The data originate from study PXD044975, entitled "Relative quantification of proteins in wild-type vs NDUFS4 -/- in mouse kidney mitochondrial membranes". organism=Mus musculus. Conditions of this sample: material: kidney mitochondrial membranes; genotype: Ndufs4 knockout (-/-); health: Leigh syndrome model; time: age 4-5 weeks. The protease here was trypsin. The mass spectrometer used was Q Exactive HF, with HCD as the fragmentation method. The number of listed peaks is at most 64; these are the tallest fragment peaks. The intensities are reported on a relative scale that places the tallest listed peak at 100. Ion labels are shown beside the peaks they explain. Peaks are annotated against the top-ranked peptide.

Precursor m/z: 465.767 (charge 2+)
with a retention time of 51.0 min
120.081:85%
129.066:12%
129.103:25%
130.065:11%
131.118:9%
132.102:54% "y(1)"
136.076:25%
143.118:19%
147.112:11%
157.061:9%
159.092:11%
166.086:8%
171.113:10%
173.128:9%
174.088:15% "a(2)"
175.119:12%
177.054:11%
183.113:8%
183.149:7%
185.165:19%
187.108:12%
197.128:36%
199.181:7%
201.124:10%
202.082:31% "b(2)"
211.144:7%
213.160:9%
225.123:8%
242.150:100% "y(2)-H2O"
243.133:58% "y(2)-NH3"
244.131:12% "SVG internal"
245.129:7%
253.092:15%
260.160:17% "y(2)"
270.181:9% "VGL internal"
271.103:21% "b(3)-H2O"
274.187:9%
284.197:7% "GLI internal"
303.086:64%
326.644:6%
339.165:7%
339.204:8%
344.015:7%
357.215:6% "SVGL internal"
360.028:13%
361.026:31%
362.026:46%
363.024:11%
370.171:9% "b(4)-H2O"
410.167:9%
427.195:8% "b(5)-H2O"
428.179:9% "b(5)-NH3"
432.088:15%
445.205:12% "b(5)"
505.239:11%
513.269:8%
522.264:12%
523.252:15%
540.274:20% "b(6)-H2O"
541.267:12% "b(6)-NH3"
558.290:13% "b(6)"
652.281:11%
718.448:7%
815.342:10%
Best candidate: NSSVGLIQL
Assignment confidence: 99%
Modified residues: none; Molecular formula: C40H71N11O14; Matched intensity: 37%; Cleavages seen: 5 of 8; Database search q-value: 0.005; Measured neutral mass: 929.519 Da; Peptide ends: one end was not made by the enzyme; Order taken from the database: N1-S2, S3-G5